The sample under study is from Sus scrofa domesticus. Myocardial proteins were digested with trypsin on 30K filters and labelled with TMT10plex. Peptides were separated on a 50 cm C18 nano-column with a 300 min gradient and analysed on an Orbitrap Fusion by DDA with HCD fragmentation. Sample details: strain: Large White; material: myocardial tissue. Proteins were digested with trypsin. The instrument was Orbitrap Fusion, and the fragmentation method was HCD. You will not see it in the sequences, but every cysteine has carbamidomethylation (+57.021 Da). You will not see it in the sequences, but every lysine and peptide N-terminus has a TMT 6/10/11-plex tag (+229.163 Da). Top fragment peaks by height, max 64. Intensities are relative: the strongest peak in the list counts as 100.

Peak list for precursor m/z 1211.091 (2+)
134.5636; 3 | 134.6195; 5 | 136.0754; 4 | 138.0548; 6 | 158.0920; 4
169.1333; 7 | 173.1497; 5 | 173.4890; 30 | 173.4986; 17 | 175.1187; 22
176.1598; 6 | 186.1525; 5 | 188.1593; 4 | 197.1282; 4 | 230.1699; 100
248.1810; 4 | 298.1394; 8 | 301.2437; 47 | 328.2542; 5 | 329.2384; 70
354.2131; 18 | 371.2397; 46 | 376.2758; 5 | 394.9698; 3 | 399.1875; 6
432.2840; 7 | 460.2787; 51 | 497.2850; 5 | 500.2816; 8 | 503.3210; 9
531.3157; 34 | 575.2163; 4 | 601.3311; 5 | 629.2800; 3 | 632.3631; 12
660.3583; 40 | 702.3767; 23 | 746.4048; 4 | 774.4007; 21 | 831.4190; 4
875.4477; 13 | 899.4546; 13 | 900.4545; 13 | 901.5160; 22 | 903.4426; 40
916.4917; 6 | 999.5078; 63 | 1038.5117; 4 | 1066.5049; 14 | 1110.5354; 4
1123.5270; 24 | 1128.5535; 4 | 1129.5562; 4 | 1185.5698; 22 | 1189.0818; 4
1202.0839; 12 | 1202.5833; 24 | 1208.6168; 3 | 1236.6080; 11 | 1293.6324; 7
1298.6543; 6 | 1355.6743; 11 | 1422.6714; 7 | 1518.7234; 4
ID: VMAENEYGIGEPAETTEPVR
Est. probability: 0.99
Mods: only the fixed ones | Chemical formula: C101[13C]4H166N25[15N]O37S | Explained intensity: 83% | Order taken from the database: P12-A13, P18-V19
Assignments:
134.5636; 3 = unassigned | 134.6195; 5 = unassigned | 136.0754; 4 = Y immonium | 138.0548; 6 = unassigned | 158.0920; 4 = y1-NH3
169.1333; 7 = internal-PV-CO | 173.1497; 5 = unassigned | 173.4890; 30 = unassigned | 173.4986; 17 = unassigned | 175.1187; 22 = y1
176.1598; 6 = unassigned | 186.1525; 5 = unassigned | 188.1593; 4 = unassigned | 197.1282; 4 = internal-PV | 230.1699; 100 = cleaved tag
248.1810; 4 = unassigned | 298.1394; 8 = internal-EPA | 301.2437; 47 = a1 | 328.2542; 5 = unassigned | 329.2384; 70 = b1
354.2131; 18 = y3-NH3 | 371.2397; 46 = y3 | 376.2758; 5 = unassigned | 394.9698; 3 = unassigned | 399.1875; 6 = internal-PAET
432.2840; 7 = a2 | 460.2787; 51 = b2 | 497.2850; 5 = unassigned | 500.2816; 8 = y4 | 503.3210; 9 = a3
531.3157; 34 = b3 | 575.2163; 4 = unassigned | 601.3311; 5 = y5 | 629.2800; 3 = internal-PAETTE | 632.3631; 12 = a4
660.3583; 40 = b4 | 702.3767; 23 = y6 | 746.4048; 4 = a5 | 774.4007; 21 = b5 | 831.4190; 4 = y7
875.4477; 13 = a6 | 899.4546; 13 = unassigned | 900.4545; 13 = unassigned | 901.5160; 22 = unassigned | 903.4426; 40 = b6
916.4917; 6 = unassigned | 999.5078; 63 = y9 | 1038.5117; 4 = a7 | 1066.5049; 14 = b7 | 1110.5354; 4 = y10-H2O
1123.5270; 24 = b8 | 1128.5535; 4 = y10 | 1129.5562; 4 = y10 isotope | 1185.5698; 22 = y11 | 1189.0818; 4 = unassigned
1202.0839; 12 = precursor-H2O^2 | 1202.5833; 24 = precursor-NH3^2 | 1208.6168; 3 = a9 | 1236.6080; 11 = b9 | 1293.6324; 7 = b10
1298.6543; 6 = y12 | 1355.6743; 11 = y13 | 1422.6714; 7 = b11 | 1518.7234; 4 = unassigned